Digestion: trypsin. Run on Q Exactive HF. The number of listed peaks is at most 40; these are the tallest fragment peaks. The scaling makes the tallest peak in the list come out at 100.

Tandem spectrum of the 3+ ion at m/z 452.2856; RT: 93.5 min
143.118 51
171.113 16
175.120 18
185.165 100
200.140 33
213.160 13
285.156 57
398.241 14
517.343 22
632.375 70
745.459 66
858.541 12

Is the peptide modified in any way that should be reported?
Modifications to report: none.

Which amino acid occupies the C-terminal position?
Arginine (R)

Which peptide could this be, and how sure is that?
* VLGLNLLDTIKR	firm

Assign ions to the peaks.
m/z 185.17: a2
m/z 632.38: y5
m/z 745.46: y6
m/z 285.16: int(GLN)
m/z 143.12: int(LG-CO)
m/z 200.14: y3-NH3^2
m/z 517.34: y4
m/z 175.12: y1
m/z 171.11: int(LG)
m/z 398.24: int(LGLN)
m/z 213.16: b2
m/z 858.54: y7

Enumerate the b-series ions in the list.
b2.

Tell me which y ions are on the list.
y1, y4, y5, y6 and y7.

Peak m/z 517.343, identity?
The peak at m/z 517.343 comes from y4, that is, the last 4 residues (TIKR), charge 1+.

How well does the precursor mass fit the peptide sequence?
The m/z calculates to 452.2854, so the error is +0.4 ppm.